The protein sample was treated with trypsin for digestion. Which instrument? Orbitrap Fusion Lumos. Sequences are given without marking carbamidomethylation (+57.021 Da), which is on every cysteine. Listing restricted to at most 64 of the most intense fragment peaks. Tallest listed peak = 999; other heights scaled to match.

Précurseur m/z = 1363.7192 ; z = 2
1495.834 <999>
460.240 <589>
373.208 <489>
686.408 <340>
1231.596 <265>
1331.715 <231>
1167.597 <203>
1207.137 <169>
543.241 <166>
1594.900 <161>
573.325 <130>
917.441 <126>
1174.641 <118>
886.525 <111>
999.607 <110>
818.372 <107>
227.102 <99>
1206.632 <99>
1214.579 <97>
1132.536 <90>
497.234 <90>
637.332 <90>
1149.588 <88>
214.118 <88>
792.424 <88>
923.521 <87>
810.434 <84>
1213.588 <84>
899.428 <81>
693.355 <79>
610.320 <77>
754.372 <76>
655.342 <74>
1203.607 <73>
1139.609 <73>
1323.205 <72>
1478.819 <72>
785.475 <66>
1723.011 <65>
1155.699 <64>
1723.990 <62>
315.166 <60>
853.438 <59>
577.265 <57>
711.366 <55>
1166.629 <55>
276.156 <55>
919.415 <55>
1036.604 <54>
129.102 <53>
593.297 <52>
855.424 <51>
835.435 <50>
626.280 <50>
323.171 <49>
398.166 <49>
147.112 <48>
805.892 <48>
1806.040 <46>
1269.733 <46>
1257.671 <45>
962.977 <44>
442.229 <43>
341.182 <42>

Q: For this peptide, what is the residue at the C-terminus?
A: K = lysine.

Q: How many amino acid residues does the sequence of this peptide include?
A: 26 amino acid residues.

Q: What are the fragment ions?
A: 147.112 is y1 +K, 276.156 is y2 +E, 373.208 is y3 +P, 460.240 is y4 +S, 573.325 is y5 +I, 686.408 is y6 +L, 785.475 is y7 +V, 886.525 is y8 +T, 999.607 is y9 +L, 1155.699 is y11 +GV, 1269.733 is y12 +N, 1495.834 is y14 +PE, 1594.900 is y15 +V, 1723.011 is y16 +K, 1206.632 is y23^2, 214.118 is b2 +VN, 315.166 is b3 +T, 655.342 is b7, 1132.536 is b11, 1231.596 is b12 +V, 129.102 is y1-18, 442.229 is y4-18, 1478.819 is y14-17, 1806.040 is y17-64, 1149.588 is y22-17^2, 1174.641 is y23-64^2, 637.332 is b7-18, 1167.597 is b12-64, 1213.588 is b12-18, 1214.579 is b12-17, 962.977 is b19-17^2, 1203.607 is a12, 1331.715 is precursor-64^2, 227.102 is int. PE, 341.182 is int. PGSV, 398.166 is int. PENG, 497.234 is int. PENGV, 543.241 is int. PGSVSD, 610.320 is int. PENGVL, 1207.137 is y23^2 isotope

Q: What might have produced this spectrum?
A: VNTPGSVSDM[+15.9949]KVPENGVLTVLISPEK
How sure: 99%

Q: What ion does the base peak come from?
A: You are looking at y14 at m/z 1495.834, which corresponds to the last 14 residues (PENGVLTVLISPEK), charge 1+.

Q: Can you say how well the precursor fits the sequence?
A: +1.1 ppm, based on a calculated m/z of 1363.7177.